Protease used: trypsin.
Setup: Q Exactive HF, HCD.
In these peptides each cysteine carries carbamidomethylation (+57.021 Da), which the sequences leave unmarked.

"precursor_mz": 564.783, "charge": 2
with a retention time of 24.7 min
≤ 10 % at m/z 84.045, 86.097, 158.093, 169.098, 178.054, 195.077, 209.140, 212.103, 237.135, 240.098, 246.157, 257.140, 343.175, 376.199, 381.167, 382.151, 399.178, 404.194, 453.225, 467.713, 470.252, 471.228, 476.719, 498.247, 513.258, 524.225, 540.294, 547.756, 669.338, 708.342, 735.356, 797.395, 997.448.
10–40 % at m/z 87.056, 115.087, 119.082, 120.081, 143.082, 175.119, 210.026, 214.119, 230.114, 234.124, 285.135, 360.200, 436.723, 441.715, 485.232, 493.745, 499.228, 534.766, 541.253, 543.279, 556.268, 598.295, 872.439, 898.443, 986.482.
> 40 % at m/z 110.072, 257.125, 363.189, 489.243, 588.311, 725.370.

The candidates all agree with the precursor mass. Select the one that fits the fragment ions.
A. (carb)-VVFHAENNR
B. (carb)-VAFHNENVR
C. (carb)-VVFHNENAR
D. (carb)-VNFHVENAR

D, i.e. (carb)-VNFHVENAR.

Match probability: 0.90
Interpreted peaks: [(175.119, "y1"), (246.157, "y2"), (360.200, "y3"), (489.243, "y4"), (588.311, "y5"), (725.370, "y6"), (363.189, "y6 2+"), (872.439, "y7"), (436.723, "y7 2+"), (986.482, "y8"), (493.745, "y8 2+"), (143.082, "b1"), (257.125, "b2"), (404.194, "b3"), (541.253, "b4"), (158.093, "y1-NH3"), (343.175, "y3-NH3"), (471.228, "y4-H2O"), (708.342, "y6-NH3"), (485.232, "y8-NH3 2+"), (240.098, "b2-NH3"), (524.225, "b4-NH3"), (115.087, "a1"), (376.199, "a3"), (513.258, "a4"), (556.268, "precursor-NH3 2+"), (209.140, "HV-CO internal"), (237.135, "HV internal"), (257.140, "FH-CO internal"), (285.135, "FH internal"), (399.178, "NFH internal"), (498.247, "NFHV internal"), (84.045, "Imm-E-H2O"), (87.056, "Imm-N"), (110.072, "Imm-H"), (120.081, "Imm-F")]